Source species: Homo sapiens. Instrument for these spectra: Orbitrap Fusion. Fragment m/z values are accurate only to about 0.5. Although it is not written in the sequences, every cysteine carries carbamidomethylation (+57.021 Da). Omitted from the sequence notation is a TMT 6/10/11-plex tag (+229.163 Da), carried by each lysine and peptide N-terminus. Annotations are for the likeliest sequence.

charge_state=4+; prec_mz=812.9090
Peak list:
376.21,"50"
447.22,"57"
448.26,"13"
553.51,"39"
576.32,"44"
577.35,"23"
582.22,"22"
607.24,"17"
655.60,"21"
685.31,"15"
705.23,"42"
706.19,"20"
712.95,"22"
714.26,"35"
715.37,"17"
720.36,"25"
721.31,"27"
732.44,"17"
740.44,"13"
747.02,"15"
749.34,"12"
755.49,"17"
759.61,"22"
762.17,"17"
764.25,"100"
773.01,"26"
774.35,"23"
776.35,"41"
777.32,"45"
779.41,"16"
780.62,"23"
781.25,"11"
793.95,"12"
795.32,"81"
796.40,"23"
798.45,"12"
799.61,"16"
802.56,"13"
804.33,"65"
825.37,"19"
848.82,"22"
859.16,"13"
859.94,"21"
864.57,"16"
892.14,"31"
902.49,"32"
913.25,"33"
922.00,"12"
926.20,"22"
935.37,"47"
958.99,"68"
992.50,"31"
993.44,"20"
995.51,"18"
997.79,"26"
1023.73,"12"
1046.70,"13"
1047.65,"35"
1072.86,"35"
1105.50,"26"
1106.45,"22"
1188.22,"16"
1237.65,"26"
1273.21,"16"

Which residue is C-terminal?
Lysine, K.

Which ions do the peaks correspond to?
y1 +K (376.21) | y2 +A (447.22) | y3 +E (576.32) | y4 +E (705.23) | y5 +A (776.35) | y13^2 (777.32) | y16^2 +PSS (913.25) | y19^2 +GM[Oxidation]D (1072.86) | b3 +TIY (607.24) | b4 +I (720.36) | b7 +SGQ (992.50) | b8 +I (1105.50) | b14^2 (848.82) | b22-H3PO4^2 (1188.22) | a5 (779.41) | y15^2 or b6 (864.57) | y2 13C (448.26) | y3 13C (577.35) | y4 13C (706.19) | b7 13C (993.44) | b8 13C (1106.45)

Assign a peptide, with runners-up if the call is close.
TIYISGQIGM[Oxidation]DPSSGQLVS[Phospho]GGVAEEAK (good) / TIYISGQIGM[Oxidation]DPSS[Phospho]GQLVSGGVAEEAK (speculative) / TIYISGQIGM[Oxidation]DPS[Phospho]SGQLVSGGVAEEAK (speculative)

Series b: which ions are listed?
b3, b4, b7, b8 and b14.

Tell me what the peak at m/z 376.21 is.
Peak at m/z 376.21, assigned y1: the last residue (K), charge 1+.

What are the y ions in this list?
y1, y2, y3, y4, y5, y13, y16 and y19.

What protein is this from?
2-iminobutanoate/2-iminopropanoate deaminase (RIDA, P52758), residues 30 to 56.